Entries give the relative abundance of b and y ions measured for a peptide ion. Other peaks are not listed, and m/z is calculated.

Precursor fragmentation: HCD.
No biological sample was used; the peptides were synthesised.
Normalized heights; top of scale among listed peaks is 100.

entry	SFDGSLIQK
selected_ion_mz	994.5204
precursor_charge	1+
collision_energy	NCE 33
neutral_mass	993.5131
m/z	norm. int.	assignment
147.113	13	y1
235.108	28	b2
275.171	74	y2
350.135	26	b3
388.255	100	y3
407.156	24	b4
494.188	56	b5
501.340	40	y4
588.372	9	y5
607.272	67	b6
645.393	63	y6
720.356	24	b7
760.420	24	y7
END

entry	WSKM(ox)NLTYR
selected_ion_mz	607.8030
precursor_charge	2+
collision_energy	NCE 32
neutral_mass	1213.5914
m/z	norm. int.	assignment
175.119	63	y1
274.119	20	b2
338.182	17	y2
402.214	13	b3
439.230	73	y3
471.247	77	y7^2
514.763	82	y8^2
549.249	8	b4
552.314	23	y4
666.357	100	y5
813.392	96	y6
941.487	37	y7
1028.519	48	y8
END

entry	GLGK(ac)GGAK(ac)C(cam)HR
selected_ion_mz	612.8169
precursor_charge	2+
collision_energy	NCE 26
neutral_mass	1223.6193
m/z	norm. int.	assignment
171.113	8	b2
175.119	12	y1
228.134	11	b3
312.178	5	y2
398.240	13	b4
414.201	3	y7^2
472.209	17	y3
499.253	23	y8^2
527.764	100	y9^2
583.320	3	b7
584.306	12	y10^2
642.314	8	y4
713.351	4	y5
770.373	17	y6
827.394	87	y7
1050.515	5	b10
1054.521	12	y9
END

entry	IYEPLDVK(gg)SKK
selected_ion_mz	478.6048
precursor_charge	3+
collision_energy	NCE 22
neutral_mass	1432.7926
m/z	norm. int.	assignment
147.113	1	y1
277.155	17	b2
352.227	4	y5^2
362.240	1	y3
406.197	4	b3
514.809	54	y8^2
579.330	75	y9^2
604.378	1	y4
660.862	100	y10^2
703.446	2	y5
818.473	2	y6
1028.610	3	y8
END

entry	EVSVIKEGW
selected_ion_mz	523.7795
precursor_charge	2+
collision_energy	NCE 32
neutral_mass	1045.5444
m/z	norm. int.	assignment
205.097	15	y1
229.118	17	b2
262.119	6	y2
316.150	5	b3
366.208	3	y6^2
391.161	8	y3
519.256	72	y4
632.340	100	y5
731.409	13	y6
818.441	51	y7
842.462	1	b8
END

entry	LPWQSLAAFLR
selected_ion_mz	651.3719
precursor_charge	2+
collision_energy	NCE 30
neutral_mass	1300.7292
m/z	norm. int.	assignment
175.119	6	y1
211.144	25	b2
288.203	3	y2
397.223	11	b3
435.271	6	y3
506.309	13	y4
525.282	9	b4
546.303	9	y9^2
577.346	22	y5
594.830	100	y10^2
612.314	4	b5
690.430	16	y6
725.398	2	b6
777.462	68	y7
905.520	67	y8
1091.600	49	y9
1188.652	7	y10
END

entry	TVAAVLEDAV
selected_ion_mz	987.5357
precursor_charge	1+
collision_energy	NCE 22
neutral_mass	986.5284
m/z	norm. int.	assignment
201.123	1	b2
272.160	5	b3
304.150	4	y3
343.198	42	b4
433.193	5	y4
442.266	93	b5
546.277	48	y5
555.350	66	b6
645.345	20	y6
684.393	55	b7
716.383	14	y7
787.420	18	y8
799.420	93	b8
870.457	100	b9
END

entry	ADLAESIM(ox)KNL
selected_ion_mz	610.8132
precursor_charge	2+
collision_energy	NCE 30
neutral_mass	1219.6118
m/z	norm. int.	assignment
132.102	16	y1
187.071	30	b2
246.145	9	y2
300.155	100	b3
371.193	34	b4
374.240	32	y3
488.244	2	b9^2
500.235	14	b5
517.781	3	y9^2
521.275	25	y4
587.267	7	b6
634.359	9	y5
700.351	6	b7
721.391	37	y6
847.387	5	b8
850.434	43	y7
921.471	41	y8
975.482	5	b9
1034.555	5	y9
1089.525	9	b10
END